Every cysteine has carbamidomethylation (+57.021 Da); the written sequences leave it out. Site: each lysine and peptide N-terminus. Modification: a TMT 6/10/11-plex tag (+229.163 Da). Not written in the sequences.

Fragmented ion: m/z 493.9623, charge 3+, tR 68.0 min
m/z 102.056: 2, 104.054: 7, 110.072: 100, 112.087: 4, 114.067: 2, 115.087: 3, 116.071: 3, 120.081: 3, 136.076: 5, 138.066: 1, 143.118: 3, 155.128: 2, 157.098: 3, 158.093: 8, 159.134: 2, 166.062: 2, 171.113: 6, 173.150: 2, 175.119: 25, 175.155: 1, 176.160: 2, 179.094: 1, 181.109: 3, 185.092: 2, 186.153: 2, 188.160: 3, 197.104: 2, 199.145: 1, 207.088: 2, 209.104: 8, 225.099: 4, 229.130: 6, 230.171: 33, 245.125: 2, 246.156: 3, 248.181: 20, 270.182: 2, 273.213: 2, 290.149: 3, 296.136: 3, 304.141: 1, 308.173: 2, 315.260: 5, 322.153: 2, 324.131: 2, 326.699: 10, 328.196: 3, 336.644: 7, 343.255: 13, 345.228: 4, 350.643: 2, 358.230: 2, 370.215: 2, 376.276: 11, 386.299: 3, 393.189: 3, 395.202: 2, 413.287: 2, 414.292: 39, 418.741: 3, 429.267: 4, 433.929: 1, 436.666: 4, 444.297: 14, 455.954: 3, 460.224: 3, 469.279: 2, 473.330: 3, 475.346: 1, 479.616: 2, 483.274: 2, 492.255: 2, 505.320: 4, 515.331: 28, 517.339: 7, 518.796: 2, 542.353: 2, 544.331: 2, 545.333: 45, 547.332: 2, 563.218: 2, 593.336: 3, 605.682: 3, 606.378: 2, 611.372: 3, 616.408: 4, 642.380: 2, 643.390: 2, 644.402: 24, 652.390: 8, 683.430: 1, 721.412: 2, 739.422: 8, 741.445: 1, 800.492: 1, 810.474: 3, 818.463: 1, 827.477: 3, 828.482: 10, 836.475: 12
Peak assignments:
  104.05 immonium M
  110.07 immonium H
  112.09 immonium R-NH3
  143.12 AV-CO internal
  157.10 PS-CO internal
  158.09 y1-NH3
  171.11 AV internal
  175.12 y1
  181.11 HA-CO internal
  185.09 PS internal
  197.10 SH-CO internal
  199.15 VV internal
  207.09 SH-H2O internal
  209.10 HA internal
  225.10 SH internal
  229.13 y2-NH3
  230.17 whole tag
  246.16 y2
  270.18 AVV internal
  296.14 SHA internal
  304.14 PSH-H2O internal
  308.17 HAV internal
  315.26 a1
  322.15 PSH internal
  326.70 y6²⁺
  328.20 y3-NH3
  343.26 b1
  345.23 y3
  370.22 y7²⁺
  386.30 a2
  393.19 PSHA internal
  395.20 SHAV internal
  414.29 b2
  418.74 y8²⁺
  444.30 y4
  483.27 b7²⁺
  492.26 PSHAV internal
  515.33 y5
  517.34 a3
  518.80 b8²⁺
  545.33 b3
  616.41 a4
  644.40 b4
  652.39 y6
  721.41 y7-H2O
  739.42 y7
  800.49 a6
  810.47 b6-H2O
  818.46 y8-H2O
  828.48 b6
  836.48 y8
Possible sequences:
1. LAMVPSHAVVAR [confident, 99%]
PTMs: only the fixed ones; Molecular formula: C63[13C]4H115N18[15N]O16S; Calculated mass: 1478.8594 Da; Precursor mass error: +3.8 ppm; Backbone bonds with an ion: 11 of 11; Protein match: Serotransferrin (TF, Q29443); Peptide ends: one end was not made by the enzyme

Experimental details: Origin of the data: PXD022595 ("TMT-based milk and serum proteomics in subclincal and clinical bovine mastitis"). Taxonomy: Bos taurus. Naturally occurring bovine mastitis was studied by quantifying milk and serum proteome changes in healthy cows, cows with subclinical mastitis and cows with clinical mastitis. Samples from individual cows were TMT sixplex labelled together with a pooled internal standard and analysed by shotgun LC-MS/MS; these runs are the serum sets. Conditions of this sample: material: serum. Proteins were cut into peptides with trypsin. For these measurements the instrument was Q Exactive.